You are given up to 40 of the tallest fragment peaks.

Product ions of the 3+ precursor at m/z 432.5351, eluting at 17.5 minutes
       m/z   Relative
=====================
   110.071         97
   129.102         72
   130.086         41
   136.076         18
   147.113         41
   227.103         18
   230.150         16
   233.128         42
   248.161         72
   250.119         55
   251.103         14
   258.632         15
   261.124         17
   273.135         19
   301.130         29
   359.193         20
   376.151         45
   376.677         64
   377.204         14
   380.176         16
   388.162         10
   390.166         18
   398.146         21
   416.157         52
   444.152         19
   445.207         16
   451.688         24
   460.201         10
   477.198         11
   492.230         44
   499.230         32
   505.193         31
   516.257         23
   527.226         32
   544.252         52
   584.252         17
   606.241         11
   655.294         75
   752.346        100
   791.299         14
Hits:
1. KDYHPYDETK: 99%
Modifications: none; Elemental formula: C58H82N14O20; Precursor error: +0.4 ppm; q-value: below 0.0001; Protein match: Uncharacterized protein (CUB97_08005, A0A2D3M5J7); Location: 321-330; Organism: Prevotella intermedia; Precursor neutral mass: 1294.583 Da; Order not fixed by the main ion series: D2-Y3
Fragment matches: y(6) = 752.346, H immonium = 110.071, y(5) = 655.294, y(2) = 248.161, y(1)-H2O = 129.102, y(6)^2+ = 376.677, b(4) = 544.252, internal DYH = 416.157, internal PYD = 376.151, y(4) = 492.230, internal PY-CO = 233.128, y(1)-NH3 = 130.086, y(1) = 147.113, b(4)-NH3 = 527.226, internal PYDE = 505.193, internal YH = 301.130, b(7)-NH3^2+ = 451.688, a(4) = 516.257, y(3)-H2O = 359.193, internal YH-CO = 273.135, b(2)-NH3 = 227.103, b(3)-NH3 = 390.166, Y immonium = 136.076, y(9)^2+ = 584.252, internal PY = 261.124, y(7)^2+ = 445.207, y(2)-H2O = 230.150, y(3) = 377.204, internal PYDET = 606.241, b(7)^2+ = 460.201

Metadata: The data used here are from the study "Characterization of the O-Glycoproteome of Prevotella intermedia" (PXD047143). The sample is from Prevotella intermedia ATCC 25611 = DSM 20706. Recorded for this sample: strain: ATCC 25611. The protease used was trypsin. Data were collected on Orbitrap Fusion Lumos.